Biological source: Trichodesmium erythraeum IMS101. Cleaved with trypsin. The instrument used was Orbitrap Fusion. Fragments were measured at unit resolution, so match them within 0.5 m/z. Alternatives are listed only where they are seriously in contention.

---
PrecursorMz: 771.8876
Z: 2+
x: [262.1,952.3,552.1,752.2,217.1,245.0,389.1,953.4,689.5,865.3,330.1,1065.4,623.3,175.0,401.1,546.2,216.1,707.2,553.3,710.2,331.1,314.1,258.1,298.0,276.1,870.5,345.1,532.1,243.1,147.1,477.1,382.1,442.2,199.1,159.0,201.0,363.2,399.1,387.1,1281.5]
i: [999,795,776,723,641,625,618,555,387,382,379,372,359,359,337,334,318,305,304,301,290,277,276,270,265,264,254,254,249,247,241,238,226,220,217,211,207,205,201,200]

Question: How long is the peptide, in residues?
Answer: It contains 13 residues.

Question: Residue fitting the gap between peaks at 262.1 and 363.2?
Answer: Observed 101.1, residue mass 101.0, matched to threonine (T).

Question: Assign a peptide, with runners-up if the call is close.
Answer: FNTDLSIEAYLEK (firm, 99%)

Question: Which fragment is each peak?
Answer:
262.1,b2
952.3,y8
552.1,y4
752.2,y6
245.0,b2-NH3
389.1,y3
953.4,y8+i
865.3,y7
1065.4,y9
623.3,y5
553.3,y4+i
258.1,y2-H2O
276.1,y2
345.1,b3-H2O
147.1,y1
477.1,y8^2
363.2,b3
1281.5,y11

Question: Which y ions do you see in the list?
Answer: y1, y2, y3, y4, y5, y6, y7, y8, y9 and y11.

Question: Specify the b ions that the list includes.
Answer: b2 and b3.

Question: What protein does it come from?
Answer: Trans-hexaprenyltranstransferase (Tery_0157, Q11A23), residues 158 to 170.

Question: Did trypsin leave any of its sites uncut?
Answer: None.